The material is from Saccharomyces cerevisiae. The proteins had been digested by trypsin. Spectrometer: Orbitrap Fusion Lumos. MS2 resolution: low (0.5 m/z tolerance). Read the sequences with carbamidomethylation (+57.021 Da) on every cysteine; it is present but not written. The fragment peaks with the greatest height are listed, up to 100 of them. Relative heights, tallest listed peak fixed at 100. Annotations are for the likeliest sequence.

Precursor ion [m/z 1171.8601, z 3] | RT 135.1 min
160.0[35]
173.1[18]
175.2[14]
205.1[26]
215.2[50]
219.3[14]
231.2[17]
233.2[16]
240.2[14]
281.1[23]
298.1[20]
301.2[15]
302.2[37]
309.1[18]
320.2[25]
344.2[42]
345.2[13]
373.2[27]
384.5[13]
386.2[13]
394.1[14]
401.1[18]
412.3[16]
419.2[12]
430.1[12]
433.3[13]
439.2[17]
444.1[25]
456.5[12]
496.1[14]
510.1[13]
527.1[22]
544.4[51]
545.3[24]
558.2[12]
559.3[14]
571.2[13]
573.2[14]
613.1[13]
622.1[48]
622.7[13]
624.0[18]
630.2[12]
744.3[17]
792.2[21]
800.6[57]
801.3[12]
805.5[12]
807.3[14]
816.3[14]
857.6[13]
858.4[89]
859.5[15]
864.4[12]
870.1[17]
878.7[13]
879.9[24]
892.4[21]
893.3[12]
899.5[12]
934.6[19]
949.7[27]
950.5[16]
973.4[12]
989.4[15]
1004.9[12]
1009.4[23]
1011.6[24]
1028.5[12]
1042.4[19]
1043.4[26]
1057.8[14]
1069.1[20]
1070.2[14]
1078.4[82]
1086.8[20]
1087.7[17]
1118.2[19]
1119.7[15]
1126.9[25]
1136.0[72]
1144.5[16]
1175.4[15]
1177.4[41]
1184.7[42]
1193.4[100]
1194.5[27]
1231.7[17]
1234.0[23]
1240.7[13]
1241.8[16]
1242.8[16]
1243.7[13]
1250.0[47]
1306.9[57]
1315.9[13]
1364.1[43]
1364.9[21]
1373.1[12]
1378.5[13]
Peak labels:
y1+ 175.2
y5+ 544.4
y7+ 744.3
y8+ 858.4
y9+ 973.4
y11+ 1242.8
y14++ 800.6
y21++ 1184.7
b2+ 233.2
b4+ 433.3
b8+ 805.5
b2-H2O+ 215.2
b3-H2O+ 344.2
b6-H2O+ 559.3
a2+ 205.1
y3-NH3+ or y7++ 373.2
y11++ or y16-H2O+++ 622.1
y5+ isotope 545.3
y8+ isotope 859.5
y11+ isotope 1243.7
Peptide candidates:
1. MTEAGSLDLIDDAGENS[+79.9663]DLEDRIDNSLPGSQR | 99%
Precursor error: +9.5 ppm
Backbone bonds with an ion: 11 of 31
Protein: Periodic tryptophan protein 2 (PWP2, P25635)
Position in protein: 635-666
Organism: Saccharomyces cerevisiae
Neutral mass: 3512.558 Da
Residues the ladder does not order: M1-T2, E3-A4, G5-D8, L9-D11, D12-D18, L19-D21, R22-I23, S26-L27, P28-Q31